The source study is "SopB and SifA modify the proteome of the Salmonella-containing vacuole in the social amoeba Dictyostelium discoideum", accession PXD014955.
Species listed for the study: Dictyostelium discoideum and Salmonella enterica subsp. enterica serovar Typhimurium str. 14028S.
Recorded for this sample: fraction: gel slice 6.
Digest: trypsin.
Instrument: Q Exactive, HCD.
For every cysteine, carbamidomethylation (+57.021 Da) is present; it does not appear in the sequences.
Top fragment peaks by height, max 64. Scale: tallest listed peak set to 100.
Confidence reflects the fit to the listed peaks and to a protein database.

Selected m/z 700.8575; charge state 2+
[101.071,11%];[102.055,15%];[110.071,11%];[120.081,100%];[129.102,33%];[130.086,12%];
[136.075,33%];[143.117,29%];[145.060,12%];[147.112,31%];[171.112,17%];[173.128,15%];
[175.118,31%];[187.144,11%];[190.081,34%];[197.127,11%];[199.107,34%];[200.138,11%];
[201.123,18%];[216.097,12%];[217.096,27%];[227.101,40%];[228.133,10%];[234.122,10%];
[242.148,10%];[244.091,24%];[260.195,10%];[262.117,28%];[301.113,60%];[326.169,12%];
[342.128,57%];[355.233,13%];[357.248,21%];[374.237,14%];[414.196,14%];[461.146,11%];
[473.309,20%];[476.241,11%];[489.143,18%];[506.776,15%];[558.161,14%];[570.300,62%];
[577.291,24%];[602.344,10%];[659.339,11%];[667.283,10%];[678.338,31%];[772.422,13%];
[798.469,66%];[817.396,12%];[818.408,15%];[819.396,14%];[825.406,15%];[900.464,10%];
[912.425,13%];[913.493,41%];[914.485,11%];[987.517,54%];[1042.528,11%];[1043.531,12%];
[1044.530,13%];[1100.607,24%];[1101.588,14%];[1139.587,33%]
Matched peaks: 147.11: y1, 260.20: y2, 374.24: y3, 473.31: y4, 602.34: y5, 798.47: y7, 913.49: y8, 1042.53: y9, 1139.59: y10, 570.30: y10 2+, 262.12: b2, 129.10: y1-H2O, 130.09: y1-NH3, 234.12: a2, 326.17: internal-PVE, 342.13: internal-PED, 102.06: immonium E, 120.08: immonium F, 1043.53: y9 isotope, 1044.53: y9 2nd isotope
Peptide: FNPEDPVEVNIK
Probability: 99%
Alternatives: n/a
Chemical formula: C63H97N15O21 | Theoretical neutral mass: 1399.6983 Da | Intensity explained: 41% | Cleavages seen: 9 of 11 | Protein match: Probable cycloartenol-C-24-methyltransferase 1 (smt1, Q54I98) | Residues: 223-234 | Protein's organism: Dictyostelium discoideum | Observed mass: 1399.700 Da